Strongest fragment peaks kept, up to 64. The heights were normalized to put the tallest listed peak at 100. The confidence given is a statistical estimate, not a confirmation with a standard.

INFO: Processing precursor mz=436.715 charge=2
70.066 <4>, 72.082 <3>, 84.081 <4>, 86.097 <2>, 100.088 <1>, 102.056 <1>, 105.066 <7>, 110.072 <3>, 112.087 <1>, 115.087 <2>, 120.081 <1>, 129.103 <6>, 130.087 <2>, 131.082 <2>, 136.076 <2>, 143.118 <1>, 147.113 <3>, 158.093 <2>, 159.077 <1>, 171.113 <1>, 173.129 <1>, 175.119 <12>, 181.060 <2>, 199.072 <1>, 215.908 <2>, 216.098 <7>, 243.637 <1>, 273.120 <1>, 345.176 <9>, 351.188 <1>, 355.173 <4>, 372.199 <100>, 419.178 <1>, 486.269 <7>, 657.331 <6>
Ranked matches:
* SQGNPVDR (confidence 98%)
Molecular formula: C34H57N13O14 | Theoretical neutral mass: 871.4148 Da | Backbone bonds with an ion: 4 of 7 | Source protein: Uncharacterized protein (Esi_0163_0073, D7FM50) | Taxon: Ectocarpus siliculosus
Identified fragments:
  70.066 Imm-P
  72.082 Imm-V
  112.087 Imm-R-NH3
  158.093 y1-NH3
  175.119 y1
  199.072 b2-NH3
  216.098 b2
  243.637 y4 2+
  273.120 b3
  486.269 y4
  657.331 y6

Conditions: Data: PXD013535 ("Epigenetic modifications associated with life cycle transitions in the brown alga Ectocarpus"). The sample under study is from Ectocarpus siliculosus. Sample conditions: strain: Ec32; material: histones from isolated nuclei; extract: acid-extracted histones, SDS-PAGE gel band, protease digest. Proteolysis: trypsin. Instrument used: Q Exactive HF-X. Fragmentation used: HCD.